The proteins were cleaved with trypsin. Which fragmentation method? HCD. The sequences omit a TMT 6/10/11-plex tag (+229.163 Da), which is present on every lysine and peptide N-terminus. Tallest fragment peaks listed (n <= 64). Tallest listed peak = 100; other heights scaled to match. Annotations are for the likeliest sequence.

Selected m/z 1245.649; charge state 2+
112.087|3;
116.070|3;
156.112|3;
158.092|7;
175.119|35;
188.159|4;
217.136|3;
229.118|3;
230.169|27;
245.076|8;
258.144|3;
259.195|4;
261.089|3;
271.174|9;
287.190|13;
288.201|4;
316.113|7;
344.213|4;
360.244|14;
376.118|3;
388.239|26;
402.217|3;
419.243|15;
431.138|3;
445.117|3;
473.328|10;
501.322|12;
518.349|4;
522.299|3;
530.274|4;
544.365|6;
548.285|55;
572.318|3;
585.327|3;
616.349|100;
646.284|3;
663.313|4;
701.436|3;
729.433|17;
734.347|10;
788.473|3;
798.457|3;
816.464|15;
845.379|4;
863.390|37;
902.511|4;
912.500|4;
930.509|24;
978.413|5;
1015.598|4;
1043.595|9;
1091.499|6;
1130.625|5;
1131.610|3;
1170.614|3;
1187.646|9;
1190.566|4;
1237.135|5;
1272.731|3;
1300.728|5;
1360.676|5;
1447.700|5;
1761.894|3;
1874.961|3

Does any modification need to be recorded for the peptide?
No, none.

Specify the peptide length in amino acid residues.
Its length is 21 residues.

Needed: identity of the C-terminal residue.
Arginine (R)

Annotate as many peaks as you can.
imm R-NH3 112.087, y1-NH3 158.092, y1 175.119, internal LD 229.118, intact tag 230.169, internal DE 245.076, internal LSG 258.144, a1 259.195, internal EM 261.089, y2-NH3 271.174, b1 287.190, y2 288.201, internal DEA 316.113, a2 360.244, internal DEM 376.118, b2 388.239, y3-NH3 402.217, y3 419.243, internal DEAD 431.138, a3 473.328, b3 501.322, y4-H2O 530.274, y4 548.285, b4 616.349, y5-NH3 646.284, y5 663.313, a5 701.436, b5 729.433, y6 734.347, a6 788.473, b6-H2O 798.457, b6 816.464, y7-H2O 845.379, y7 863.390, a7 902.511, b7-H2O 912.500, b7 930.509, y8 978.413, a8 1015.598, b8 1043.595, y9 1091.499, b9 1130.625, b10-NH3 1170.614, b10 1187.646, y10 1190.566, prec-NH3^2 1237.135, a11 1272.731, b11 1300.728, y12 1360.676, y13 1447.700, y17 1874.961

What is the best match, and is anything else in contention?
GTLDLSNLSGLVLDEADEMLR (0.90)

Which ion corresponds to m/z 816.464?
The signal at m/z 816.464 is annotated b6: the first 6 residues (GTLDLS), charge 1+.

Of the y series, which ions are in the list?
y1, y2, y3, y4, y5, y6, y7, y8, y9, y10, y12, y13 and y17.

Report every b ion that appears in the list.
b1, b2, b3, b4, b5, b6, b7, b8, b9, b10 and b11.

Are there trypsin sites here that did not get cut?
No site was missed.